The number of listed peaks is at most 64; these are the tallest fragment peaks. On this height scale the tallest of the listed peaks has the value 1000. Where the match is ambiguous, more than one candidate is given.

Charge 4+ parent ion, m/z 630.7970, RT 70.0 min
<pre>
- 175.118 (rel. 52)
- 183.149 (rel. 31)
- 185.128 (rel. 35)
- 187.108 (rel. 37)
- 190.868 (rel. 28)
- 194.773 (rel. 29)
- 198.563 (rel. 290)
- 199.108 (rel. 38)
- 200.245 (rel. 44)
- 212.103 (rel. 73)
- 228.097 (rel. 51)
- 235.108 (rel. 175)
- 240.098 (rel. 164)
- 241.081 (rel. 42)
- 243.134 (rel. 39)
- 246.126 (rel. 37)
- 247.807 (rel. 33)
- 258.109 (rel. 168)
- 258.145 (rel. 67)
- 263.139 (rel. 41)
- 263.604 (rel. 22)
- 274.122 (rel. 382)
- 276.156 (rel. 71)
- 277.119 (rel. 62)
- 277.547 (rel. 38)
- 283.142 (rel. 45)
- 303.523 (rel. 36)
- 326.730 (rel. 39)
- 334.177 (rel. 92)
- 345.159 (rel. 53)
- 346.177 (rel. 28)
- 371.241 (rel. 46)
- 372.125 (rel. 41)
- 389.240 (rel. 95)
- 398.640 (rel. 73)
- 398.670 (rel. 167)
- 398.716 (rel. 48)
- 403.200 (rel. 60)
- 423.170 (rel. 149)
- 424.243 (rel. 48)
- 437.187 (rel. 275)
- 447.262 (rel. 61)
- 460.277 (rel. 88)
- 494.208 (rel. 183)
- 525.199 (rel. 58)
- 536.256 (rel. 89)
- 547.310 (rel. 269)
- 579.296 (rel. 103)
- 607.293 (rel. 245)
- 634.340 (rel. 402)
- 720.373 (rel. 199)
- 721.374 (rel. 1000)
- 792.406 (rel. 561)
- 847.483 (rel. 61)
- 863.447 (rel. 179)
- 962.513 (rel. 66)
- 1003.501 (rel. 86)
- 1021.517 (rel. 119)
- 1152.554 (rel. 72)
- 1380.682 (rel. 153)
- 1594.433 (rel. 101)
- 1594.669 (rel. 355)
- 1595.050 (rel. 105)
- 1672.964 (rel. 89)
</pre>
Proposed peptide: LC(+57.02)YVALDFEQEMGTAASSSALEK (prob. 99%)
Modified residues: carbamidomethylation on C2
Chemical formula: C108H170N26O39S2
Fragment annotation: 721.374 y7, 792.406 y8, 634.340 y6, 274.122 b2, 437.187 b3, 547.310 y5, 607.293 b5, 720.373 b6, 494.208 int C(+57.02)YVA, 863.447 y9, 258.109 int EQ, 240.098 int EQ-H2O, 423.170 int C(+57.02)YV, 1021.517 y11, 579.296 a5, 389.240 y3, 334.177 int YVA, 536.256 b4, 460.277 y4, 1003.501 y11-H2O, 1152.554 y12, 276.156 y2, 258.145 y2-H2O, 277.119 int FE, 447.262 int YVAL, 263.139 int YV, 243.134 int LE, 246.126 a2, 185.128 int AL

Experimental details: The specimen is from Schistosoma mansoni. Sample conditions: material: esophageal fragment; time: adult, 45 days after mouse infection. Proteins were cut into peptides with trypsin.